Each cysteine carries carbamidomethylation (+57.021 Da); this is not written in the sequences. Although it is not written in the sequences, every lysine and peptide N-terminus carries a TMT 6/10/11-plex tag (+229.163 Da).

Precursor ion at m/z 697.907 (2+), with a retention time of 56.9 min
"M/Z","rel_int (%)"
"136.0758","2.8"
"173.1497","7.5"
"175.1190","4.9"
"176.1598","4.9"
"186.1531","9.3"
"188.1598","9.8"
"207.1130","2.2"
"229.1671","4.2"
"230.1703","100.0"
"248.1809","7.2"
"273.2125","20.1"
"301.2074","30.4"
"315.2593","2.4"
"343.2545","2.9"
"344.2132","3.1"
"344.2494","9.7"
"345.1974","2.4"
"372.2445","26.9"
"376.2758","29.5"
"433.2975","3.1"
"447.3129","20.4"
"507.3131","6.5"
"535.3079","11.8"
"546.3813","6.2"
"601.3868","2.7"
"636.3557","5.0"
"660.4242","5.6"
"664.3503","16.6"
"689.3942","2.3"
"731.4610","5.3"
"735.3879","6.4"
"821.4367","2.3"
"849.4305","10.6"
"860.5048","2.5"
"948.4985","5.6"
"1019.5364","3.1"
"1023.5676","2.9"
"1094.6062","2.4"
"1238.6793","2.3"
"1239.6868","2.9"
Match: AAYEANVAK
Confidence: 0.99
Molecular formula: C57[13C]8H105N13[15N]2O18 | Bond coverage: 8 of 8 | Protein: Putative 3-hydroxyacyl-CoA dehydrogenase (EMIHUDRAFT_440242, R1FG06) | Position in protein: 340-348 | Precursor neutral mass: 1393.799 Da
Assignments: 136.0758 [immonium Y]; 230.1703 [cleaved tag]; 273.2125 [a1]; 301.2074 [b1]; 344.2494 [a2]; 372.2445 [b2]; 376.2758 [y1]; 447.3129 [y2]; 507.3131 [a3]; 535.3079 [b3]; 546.3813 [y3]; 636.3557 [a4]; 660.4242 [y4]; 664.3503 [b4]; 689.3942 [precursor-NH3++]; 731.4610 [y5]; 735.3879 [b5]; 821.4367 [a6]; 849.4305 [b6]; 860.5048 [y6]; 948.4985 [b7]; 1019.5364 [b8]; 1023.5676 [y7]; 1094.6062 [y8]

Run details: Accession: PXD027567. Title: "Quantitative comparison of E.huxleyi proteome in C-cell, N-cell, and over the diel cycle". The sample under study is from Emiliania huxleyi. The enzyme used for digestion was trypsin. Spectra were recorded on Q Exactive HF using HCD fragmentation.